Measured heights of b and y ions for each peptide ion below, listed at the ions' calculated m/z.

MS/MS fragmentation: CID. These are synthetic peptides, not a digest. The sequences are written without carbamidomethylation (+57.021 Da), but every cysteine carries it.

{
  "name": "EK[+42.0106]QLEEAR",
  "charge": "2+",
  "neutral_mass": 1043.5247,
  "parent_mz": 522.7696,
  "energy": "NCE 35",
  "ms2": [[175.119, 100, "y1"], [246.156, 300, "y2"], [300.155, 70, "b2"], [309.166, 10, "y5 2+"], [373.196, 20, "y6 2+"], [375.199, 660, "y3"], [428.214, 60, "b3"], [458.248, 60, "y7 2+"], [504.241, 1000, "y4"], [541.298, 30, "b4"], [617.325, 480, "y5"], [670.341, 40, "b5"], [745.384, 590, "y6"], [799.383, 30, "b6"], [870.420, 20, "b7"]]
}

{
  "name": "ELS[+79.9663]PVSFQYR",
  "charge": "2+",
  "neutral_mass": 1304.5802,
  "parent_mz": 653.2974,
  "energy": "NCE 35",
  "ms2": [[243.134, 40, "b2"], [338.182, 270, "y2"], [350.674, 30, "y5 2+"], [400.208, 10, "y6 2+"], [410.132, 60, "b3"], [448.735, 150, "y7 2+"], [466.241, 310, "y3"], [507.185, 80, "b4"], [532.234, 140, "y8 2+"], [588.776, 620, "y9 2+"], [606.253, 120, "b5"], [613.309, 660, "y4"], [700.341, 1000, "y5"], [799.410, 50, "y6"], [840.354, 40, "b7"], [896.462, 270, "y7"], [968.412, 10, "b8"], [1063.461, 40, "y8"], [1131.476, 20, "b9"]]
}

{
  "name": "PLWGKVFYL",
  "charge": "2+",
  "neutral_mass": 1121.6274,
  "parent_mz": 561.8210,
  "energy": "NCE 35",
  "ms2": [[211.144, 220, "b2"], [295.165, 130, "y2"], [397.223, 110, "b3"], [442.234, 30, "y3"], [454.245, 30, "b4"], [456.753, 30, "y7 2+"], [496.274, 340, "b8 2+"], [513.295, 30, "y8 2+"], [541.302, 20, "y4"], [582.340, 50, "b5"], [669.397, 20, "y5"], [681.408, 90, "b6"], [726.419, 280, "y6"], [828.477, 200, "b7"], [912.498, 1000, "y7"], [991.540, 120, "b8"], [1025.582, 60, "y8"]]
}

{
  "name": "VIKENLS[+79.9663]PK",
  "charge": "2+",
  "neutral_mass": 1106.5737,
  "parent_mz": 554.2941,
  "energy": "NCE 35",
  "ms2": [[213.160, 20, "b2"], [244.166, 30, "y2"], [411.164, 30, "y3"], [448.218, 110, "y7 2+"], [470.297, 30, "b4"], [481.241, 10, "b8 2+"], [504.760, 1000, "y8 2+"], [524.248, 10, "y4"], [638.291, 10, "y5"], [697.424, 20, "b6"], [767.333, 40, "y6"], [864.423, 10, "b7"], [895.428, 70, "y7"]]
}

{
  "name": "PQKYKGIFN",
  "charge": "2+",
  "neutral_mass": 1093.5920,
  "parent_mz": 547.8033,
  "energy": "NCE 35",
  "ms2": [[226.119, 170, "b2"], [280.129, 110, "y2"], [289.668, 130, "y5 2+"], [354.214, 40, "b3"], [408.242, 40, "b7 2+"], [435.248, 60, "y7 2+"], [450.235, 40, "y4"], [481.777, 900, "b8 2+"], [499.277, 80, "y8 2+"], [517.277, 70, "b4"], [578.330, 60, "y5"], [645.372, 70, "b5"], [702.393, 20, "b6"], [741.393, 240, "y6"], [815.477, 150, "b7"], [869.488, 410, "y7"], [962.546, 1000, "b8"], [997.547, 20, "y8"]]
}

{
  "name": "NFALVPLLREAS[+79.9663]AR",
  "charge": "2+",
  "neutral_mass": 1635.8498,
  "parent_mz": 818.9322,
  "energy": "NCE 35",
  "ms2": [[246.156, 50, "y2"], [262.119, 40, "b2"], [333.156, 140, "b3"], [413.154, 30, "y3"], [441.713, 20, "y7 2+"], [446.240, 110, "b4"], [484.192, 20, "y4"], [498.255, 40, "y8 2+"], [545.308, 80, "b5"], [546.782, 60, "y9 2+"], [577.340, 20, "b10 2+"], [596.316, 50, "y10 2+"], [613.234, 10, "y5"], [642.361, 20, "b6"], [652.858, 120, "y11 2+"], [688.377, 80, "y12 2+"], [696.358, 20, "b12 2+"], [731.876, 30, "b13 2+"], [755.445, 70, "b7"], [761.911, 1000, "y13 2+"], [882.419, 20, "y7"], [995.503, 80, "y8"], [1024.630, 30, "b9"], [1092.556, 480, "y9"], [1153.673, 100, "b10"], [1191.625, 70, "y10"], [1224.710, 40, "b11"], [1304.709, 10, "y11"], [1462.745, 10, "b13"]]
}

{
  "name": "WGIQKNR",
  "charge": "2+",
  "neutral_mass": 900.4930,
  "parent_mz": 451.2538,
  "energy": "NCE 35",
  "ms2": [[175.119, 292, "y1"], [244.108, 542, "b2"], [289.162, 833, "y2"], [307.176, 42, "b5 2+"], [329.703, 333, "y5 2+"], [357.192, 292, "b3"], [358.214, 750, "y6 2+"], [364.198, 83, "b6 2+"], [417.257, 500, "y3"], [485.251, 83, "b4"], [545.315, 1000, "y4"], [613.346, 42, "b5"], [658.399, 292, "y5"], [715.421, 375, "y6"], [727.389, 292, "b6"]]
}

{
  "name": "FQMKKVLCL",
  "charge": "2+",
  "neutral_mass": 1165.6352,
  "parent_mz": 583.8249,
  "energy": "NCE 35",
  "ms2": [[268.138, 33, "b4 2+"], [276.134, 426, "b2"], [292.133, 197, "y2"], [381.720, 16, "b6 2+"], [405.217, 115, "y3"], [407.175, 66, "b3"], [438.262, 33, "b7 2+"], [446.261, 33, "y7 2+"], [504.285, 262, "y4"], [510.291, 148, "y8 2+"], [518.278, 1000, "b8 2+"], [535.270, 66, "b4"], [632.380, 115, "y5"], [663.365, 66, "b5"], [760.475, 524, "y6"], [762.433, 180, "b6"], [875.517, 328, "b7"], [891.515, 574, "y7"], [1019.574, 33, "y8"], [1035.548, 33, "b8"]]
}

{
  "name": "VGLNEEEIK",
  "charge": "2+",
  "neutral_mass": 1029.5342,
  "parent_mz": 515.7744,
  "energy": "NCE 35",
  "ms2": [[147.113, 30, "y1"], [157.097, 50, "b2"], [259.645, 20, "y4 2+"], [260.197, 290, "y2"], [270.181, 110, "b3"], [381.187, 20, "y6 2+"], [384.224, 90, "b4"], [389.239, 110, "y3"], [437.729, 540, "y7 2+"], [466.240, 80, "y8 2+"], [642.309, 40, "b6"], [647.325, 350, "y5"], [761.368, 1000, "y6"], [771.352, 200, "b7"], [874.452, 410, "y7"], [884.436, 150, "b8"], [931.473, 680, "y8"]]
}

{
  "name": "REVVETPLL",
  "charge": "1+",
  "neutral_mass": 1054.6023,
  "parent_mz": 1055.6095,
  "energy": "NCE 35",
  "ms2": [[342.239, 50, "y3"], [385.219, 50, "b3"], [443.286, 20, "y4"], [484.288, 110, "b4"], [613.330, 1000, "b5"], [671.397, 20, "y6"], [714.378, 220, "b6"], [770.466, 10, "y7"], [811.431, 80, "b7"], [899.508, 20, "y8"], [924.515, 510, "b8"]]
}

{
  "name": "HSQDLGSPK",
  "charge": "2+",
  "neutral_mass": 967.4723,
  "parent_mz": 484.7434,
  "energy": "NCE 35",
  "ms2": [[225.098, 333, "b2"], [244.166, 444, "y2"], [468.184, 1000, "b4"], [501.303, 889, "y5"], [616.330, 111, "y6"], [638.289, 111, "b6"], [725.321, 444, "b7"], [744.389, 444, "y7"], [831.421, 889, "y8"]]
}

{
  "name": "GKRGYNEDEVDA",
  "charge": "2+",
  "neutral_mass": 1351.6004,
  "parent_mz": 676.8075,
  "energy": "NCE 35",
  "ms2": [[342.225, 10, "b3"], [433.193, 30, "y4"], [460.715, 110, "b8 2+"], [525.236, 160, "b9 2+"], [548.220, 60, "y5"], [562.310, 50, "b5"], [574.770, 580, "b10 2+"], [632.284, 1000, "b11 2+"], [648.297, 20, "y11 2+"], [791.305, 10, "y7"], [805.395, 60, "b7"], [920.422, 140, "b8"], [1049.465, 60, "b9"], [1148.533, 40, "b10"], [1167.491, 20, "y10"]]
}

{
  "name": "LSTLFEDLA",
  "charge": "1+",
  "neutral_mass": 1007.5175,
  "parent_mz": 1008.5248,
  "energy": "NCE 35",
  "ms2": [[415.255, 20, "b4"], [562.324, 60, "b5"], [594.277, 80, "y5"], [691.366, 100, "b6"], [707.361, 40, "y6"], [806.393, 510, "b7"], [808.409, 60, "y7"], [895.441, 10, "y8"], [919.477, 1000, "b8"]]
}